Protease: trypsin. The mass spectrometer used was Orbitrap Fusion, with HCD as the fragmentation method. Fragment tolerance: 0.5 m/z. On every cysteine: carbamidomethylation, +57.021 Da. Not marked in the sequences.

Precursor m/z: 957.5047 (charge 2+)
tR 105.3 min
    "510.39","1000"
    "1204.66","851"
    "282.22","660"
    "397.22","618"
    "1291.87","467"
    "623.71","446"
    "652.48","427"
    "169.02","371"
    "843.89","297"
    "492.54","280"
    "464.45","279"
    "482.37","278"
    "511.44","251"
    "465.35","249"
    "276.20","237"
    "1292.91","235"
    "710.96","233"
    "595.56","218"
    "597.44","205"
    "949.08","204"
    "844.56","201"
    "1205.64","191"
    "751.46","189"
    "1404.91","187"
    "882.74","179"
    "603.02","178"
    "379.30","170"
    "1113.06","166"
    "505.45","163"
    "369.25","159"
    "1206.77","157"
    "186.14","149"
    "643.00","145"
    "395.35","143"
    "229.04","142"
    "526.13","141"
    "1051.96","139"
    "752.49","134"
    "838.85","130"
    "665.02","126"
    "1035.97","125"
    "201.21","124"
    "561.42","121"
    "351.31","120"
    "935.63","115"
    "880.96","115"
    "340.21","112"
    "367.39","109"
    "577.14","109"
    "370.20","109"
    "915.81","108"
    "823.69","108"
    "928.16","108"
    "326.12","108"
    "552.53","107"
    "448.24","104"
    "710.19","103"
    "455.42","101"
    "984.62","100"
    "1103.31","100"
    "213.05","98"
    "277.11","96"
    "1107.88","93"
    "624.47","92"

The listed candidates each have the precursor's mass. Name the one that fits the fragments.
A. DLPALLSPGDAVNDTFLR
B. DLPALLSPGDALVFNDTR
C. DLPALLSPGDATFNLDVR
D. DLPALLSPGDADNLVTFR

B

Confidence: very strong, 99%
Identified fragments: 201.21 = a2, 229.04 = b2, 276.20 = y2, 326.12 = b3, 369.25 = a4, 379.30 = b4-H2O, 397.22 = b4, 482.37 = a5, 505.45 = y4, 510.39 = b5, 511.44 = b5 isotope, 526.13 = y9(2+), 595.56 = a6, 603.02 = y11(2+), 623.71 = b6, 652.48 = y5, 751.46 = y6, 843.89 = y16(2+), 935.63 = y8, 1107.88 = y10, 1204.66 = y11, 1205.64 = y11 isotope, 1291.87 = y12, 1292.91 = y12 isotope, 1404.91 = y13